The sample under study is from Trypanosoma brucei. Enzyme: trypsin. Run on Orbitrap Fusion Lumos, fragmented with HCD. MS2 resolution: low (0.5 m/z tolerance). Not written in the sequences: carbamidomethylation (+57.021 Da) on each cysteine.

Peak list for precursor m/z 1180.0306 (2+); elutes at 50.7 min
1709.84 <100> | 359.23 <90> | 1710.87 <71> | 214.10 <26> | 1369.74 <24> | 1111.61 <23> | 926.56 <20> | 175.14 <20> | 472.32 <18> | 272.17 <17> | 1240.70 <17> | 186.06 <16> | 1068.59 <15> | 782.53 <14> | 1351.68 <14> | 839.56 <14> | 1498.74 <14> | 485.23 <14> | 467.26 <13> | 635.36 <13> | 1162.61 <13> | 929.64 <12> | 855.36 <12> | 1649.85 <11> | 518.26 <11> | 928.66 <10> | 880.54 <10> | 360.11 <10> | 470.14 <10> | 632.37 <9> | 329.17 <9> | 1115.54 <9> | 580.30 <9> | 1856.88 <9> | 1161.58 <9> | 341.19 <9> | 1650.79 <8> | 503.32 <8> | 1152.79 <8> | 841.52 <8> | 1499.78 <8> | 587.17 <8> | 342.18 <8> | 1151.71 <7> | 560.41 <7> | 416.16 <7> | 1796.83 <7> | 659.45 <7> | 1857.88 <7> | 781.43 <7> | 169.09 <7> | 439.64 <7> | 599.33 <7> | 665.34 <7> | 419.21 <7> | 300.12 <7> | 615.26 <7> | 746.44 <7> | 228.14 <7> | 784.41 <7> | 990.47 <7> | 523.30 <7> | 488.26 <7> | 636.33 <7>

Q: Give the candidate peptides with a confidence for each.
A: NVDSSFPNEEEGQSGFYIPSR (99%)

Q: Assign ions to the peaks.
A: 1709.84: y15 | 359.23: y3 | 1710.87: y15 13C | 214.10: b2 | 1369.74: y12 | 1111.61: y10 | 926.56: y8 | 175.14: y1 | 472.32: y4 | 1240.70: y11 | 186.06: a2 | 782.53: y6 | 1351.68: y12-18 | 839.56: y7 | 1498.74: y13 | 485.23: b5-18 | 635.36: y5 | 855.36: y15^2 | 360.11: y3 13C | 632.37: b6-18 | 329.17: b3 | 1856.88: y16 | 341.19: y3-18 | 503.32: b5 | 1499.78: y13 13C | 416.16: b4 | 1857.88: y16 13C | 990.47: b9 | 636.33: y5 13C